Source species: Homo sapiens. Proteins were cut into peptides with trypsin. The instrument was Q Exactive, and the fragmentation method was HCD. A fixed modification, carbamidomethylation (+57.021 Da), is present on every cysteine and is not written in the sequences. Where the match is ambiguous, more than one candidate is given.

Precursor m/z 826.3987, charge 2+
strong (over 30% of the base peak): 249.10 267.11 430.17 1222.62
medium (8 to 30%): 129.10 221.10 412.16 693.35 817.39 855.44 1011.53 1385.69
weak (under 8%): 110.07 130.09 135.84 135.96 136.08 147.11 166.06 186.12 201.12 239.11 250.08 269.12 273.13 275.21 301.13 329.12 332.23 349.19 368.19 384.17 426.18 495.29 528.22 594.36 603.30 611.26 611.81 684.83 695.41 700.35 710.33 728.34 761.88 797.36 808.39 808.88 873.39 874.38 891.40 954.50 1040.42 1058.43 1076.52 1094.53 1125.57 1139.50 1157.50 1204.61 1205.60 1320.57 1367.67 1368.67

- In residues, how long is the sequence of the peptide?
  Peptide length = 14 residues.

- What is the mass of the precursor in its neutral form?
  1650.783 Da. Working: subtract the proton mass 1.00728 from the m/z, then multiply by 2.

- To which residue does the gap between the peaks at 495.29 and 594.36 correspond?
  Here the gap is 99.07, a match for valine (V) with its residue mass of 99.07.

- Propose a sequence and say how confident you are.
  EHYPNGVCTVYGKK - 99%

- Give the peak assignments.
  y1: 147.11
y2: 275.21
y3: 332.23
y4: 495.29
y5: 594.36
y6: 695.41
y7: 855.44
y8: 954.50
y9: 1011.53
y10: 1125.57
y11: 1222.62
y11++: 611.81
y12: 1385.69
y12++: 693.35
y13++: 761.88
b2: 267.11
b3: 430.17
b7: 797.36
b9: 1058.43
b10: 1157.50
b11: 1320.57
y1-H2O: 129.10
y1-NH3: 130.09
y11-H2O: 1204.61
y11-NH3: 1205.60
y11-NH3++: 603.30
y12-H2O: 1367.67
y12-NH3: 1368.67
y12-NH3++: 684.83
b2-H2O: 249.10
b3-H2O: 412.16
b9-H2O: 1040.42
b10-H2O: 1139.50
a2: 239.11
p-H2O++: 817.39
int(GK): 186.12
int(TV): 201.12
int(PNG): 269.12
int(HY-CO): 273.13
int(HY): 301.13
int(YGK): 349.19
int(PNGV): 368.19
int(PNGVC): 528.22
Imm-H: 110.07
Imm-Y: 136.08

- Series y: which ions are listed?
  y1, y2, y3, y4, y5, y6, y7, y8, y9, y10, y11, y12 and y13.